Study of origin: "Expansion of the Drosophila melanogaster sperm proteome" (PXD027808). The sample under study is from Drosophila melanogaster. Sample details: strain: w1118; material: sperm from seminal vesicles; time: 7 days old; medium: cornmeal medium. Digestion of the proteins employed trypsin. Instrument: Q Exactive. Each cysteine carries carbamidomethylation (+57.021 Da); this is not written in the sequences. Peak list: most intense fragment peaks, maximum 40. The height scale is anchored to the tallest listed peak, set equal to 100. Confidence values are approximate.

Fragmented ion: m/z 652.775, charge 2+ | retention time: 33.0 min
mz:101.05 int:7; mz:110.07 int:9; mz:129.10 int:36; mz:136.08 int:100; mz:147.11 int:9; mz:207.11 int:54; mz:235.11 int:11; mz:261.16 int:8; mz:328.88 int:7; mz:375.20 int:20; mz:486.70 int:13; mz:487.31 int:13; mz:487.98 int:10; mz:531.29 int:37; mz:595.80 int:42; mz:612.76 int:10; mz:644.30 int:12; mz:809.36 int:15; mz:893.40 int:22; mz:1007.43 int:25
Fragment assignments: 147.11 -> y1 +K, 261.16 -> y2 +N, 375.20 -> y3 +N, 531.29 -> y5 +GV, 809.36 -> y7 +MM[Oxidation], 235.11 -> b2 +YA, 129.10 -> y1-H2O, 207.11 -> a2, 136.08 -> imm Y
Proposed sequence: YANM[Oxidation]MM[Oxidation]GVNNK
Confidence: 50%
Other contenders: YANM[Oxidation]M[Oxidation]MGVNNK, probability 45%
Same sequence; the site is what is uncertain.
Neutral mass: 1303.535 Da